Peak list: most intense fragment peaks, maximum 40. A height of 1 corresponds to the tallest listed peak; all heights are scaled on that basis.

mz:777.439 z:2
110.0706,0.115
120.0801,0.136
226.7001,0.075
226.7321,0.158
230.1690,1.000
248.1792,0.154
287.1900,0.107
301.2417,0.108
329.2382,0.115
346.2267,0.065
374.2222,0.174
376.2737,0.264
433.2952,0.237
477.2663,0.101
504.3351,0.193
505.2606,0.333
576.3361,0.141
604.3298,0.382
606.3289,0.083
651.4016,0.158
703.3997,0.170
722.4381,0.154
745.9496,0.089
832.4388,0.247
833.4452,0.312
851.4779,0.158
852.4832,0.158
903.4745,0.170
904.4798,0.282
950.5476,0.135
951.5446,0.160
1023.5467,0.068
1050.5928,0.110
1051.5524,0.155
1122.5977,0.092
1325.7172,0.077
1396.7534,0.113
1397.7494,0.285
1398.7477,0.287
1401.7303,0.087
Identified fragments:
120.08 → imm(F)
230.17 → tag ion
287.19 → b1
346.23 → a2
374.22 → b2
376.27 → y1
433.30 → y2
477.27 → a3
504.34 → y3
505.26 → b3
576.34 → a4
604.33 → b4
651.40 → y4
703.40 → b5
722.44 → y5
832.44 → b6
851.48 → y6
852.48 → y6 isotope
903.47 → b7
950.55 → y7
951.54 → y7 isotope
Match: (tmt)-GSMVVEAFAGK(tmt) (prob. 99%)
Modified residues: a TMT 6/10/11-plex tag on the N-terminus and a TMT 6/10/11-plex tag on K11 | Chemical formula: C64[13C]8H118N14[15N]2O19S | Calculated mass: 1552.8689 Da | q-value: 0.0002 | Stretches of unproven order: none

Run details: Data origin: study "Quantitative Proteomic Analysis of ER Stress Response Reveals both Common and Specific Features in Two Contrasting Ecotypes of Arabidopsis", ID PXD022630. Source species: Arabidopsis thaliana. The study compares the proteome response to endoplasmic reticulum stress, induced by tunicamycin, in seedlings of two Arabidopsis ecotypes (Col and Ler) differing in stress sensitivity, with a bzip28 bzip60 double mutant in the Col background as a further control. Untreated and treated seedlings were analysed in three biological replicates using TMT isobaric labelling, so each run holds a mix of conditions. Peptides were generated by digestion with trypsin. Setup: Q Exactive, HCD.